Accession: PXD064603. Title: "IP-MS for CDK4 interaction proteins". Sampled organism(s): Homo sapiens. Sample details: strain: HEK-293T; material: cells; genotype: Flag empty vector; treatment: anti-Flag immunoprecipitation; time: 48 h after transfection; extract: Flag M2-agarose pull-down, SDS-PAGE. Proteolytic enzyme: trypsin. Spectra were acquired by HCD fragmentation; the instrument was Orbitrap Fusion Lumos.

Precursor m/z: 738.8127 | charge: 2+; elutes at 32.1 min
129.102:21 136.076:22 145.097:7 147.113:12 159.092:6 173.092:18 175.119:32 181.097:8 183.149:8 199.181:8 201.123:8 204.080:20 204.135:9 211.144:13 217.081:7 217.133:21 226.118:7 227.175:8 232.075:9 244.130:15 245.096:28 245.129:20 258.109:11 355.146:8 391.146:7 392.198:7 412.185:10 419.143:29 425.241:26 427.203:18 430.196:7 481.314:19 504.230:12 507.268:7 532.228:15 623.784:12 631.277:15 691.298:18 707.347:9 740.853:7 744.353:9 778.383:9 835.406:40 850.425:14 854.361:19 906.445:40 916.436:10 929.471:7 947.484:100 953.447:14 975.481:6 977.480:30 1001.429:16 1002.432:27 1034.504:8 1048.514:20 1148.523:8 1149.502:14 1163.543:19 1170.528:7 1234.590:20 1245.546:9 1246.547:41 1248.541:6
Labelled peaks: {"Y immonium": 136.076, "y1": 175.119, "a2": 204.080, "b2": 232.075, "y7": 691.298, "y8": 854.361, "y9": 1001.429, "y11": 1245.546}
Match: C[Carbamidomethyl]APFFYGGC[Propionamide]GGNR
How sure: long shot, 35%
Observed mass: 1475.611 Da